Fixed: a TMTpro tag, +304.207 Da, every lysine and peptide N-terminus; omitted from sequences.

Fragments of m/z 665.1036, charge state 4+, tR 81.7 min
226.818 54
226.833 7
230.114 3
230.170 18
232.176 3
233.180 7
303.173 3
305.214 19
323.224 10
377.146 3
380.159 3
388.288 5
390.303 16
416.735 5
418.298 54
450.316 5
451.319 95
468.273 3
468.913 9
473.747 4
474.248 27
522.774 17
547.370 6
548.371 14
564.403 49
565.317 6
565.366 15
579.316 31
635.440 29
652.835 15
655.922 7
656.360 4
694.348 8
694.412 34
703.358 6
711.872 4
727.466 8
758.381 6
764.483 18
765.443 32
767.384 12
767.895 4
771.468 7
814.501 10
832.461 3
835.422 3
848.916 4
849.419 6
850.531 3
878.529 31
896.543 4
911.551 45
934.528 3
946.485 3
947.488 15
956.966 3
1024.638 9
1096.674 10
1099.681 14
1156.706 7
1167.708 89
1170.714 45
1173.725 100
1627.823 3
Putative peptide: YHLNDPIM[+15.9949]TQYFSYLK
Estimated probability: 99%
Modifications: oxidation on M8 | Matched intensity: 32% | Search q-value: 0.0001 | Order taken from the database: L3-N4
Peaks accounted for:
226.818 54 ?
226.833 7 ?
230.114 3 ?
230.170 18 ?
232.176 3 ?
233.180 7 ?
303.173 3 b2^2+
305.214 19 cleaved tag
323.224 10 ?
377.146 3 int. M[+15.9949]TQ
380.159 3 ?
388.288 5 ?
390.303 16 ?
416.735 5 b4^2+
418.298 54 ?
450.316 5 ?
451.319 95 y1
468.273 3 b1
468.913 9 ?
473.747 4 ?
474.248 27 b5^2+
522.774 17 b6^2+
547.370 6 ?
548.371 14 ?
564.403 49 y2
565.317 6 ?
565.366 15 ?
579.316 31 b7^2+
635.440 29 ?
652.835 15 b8^2+
655.922 7 ?
656.360 4 ?
694.348 8 b9-H2O^2+
694.412 34 ?
703.358 6 b9^2+
711.872 4 ?
727.466 8 y3
758.381 6 b10-H2O^2+
764.483 18 ?
765.443 32 ?
767.384 12 b10^2+
767.895 4 ?
771.468 7 ?
814.501 10 y4
832.461 3 b4
835.422 3 ?
848.916 4 b11^2+
849.419 6 b11^2+ M+1
850.531 3 ?
878.529 31 ?
896.543 4 ?
911.551 45 ?
934.528 3 ?
946.485 3 ?
947.488 15 b5
956.966 3 b13-H2O^2+
1024.638 9 ?
1096.674 10 ?
1099.681 14 ?
1156.706 7 ?
1167.708 89 ?
1170.714 45 ?
1173.725 100 ?
1627.823 3 ?

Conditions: The protease used was trypsin. Instrument | Orbitrap Fusion Lumos.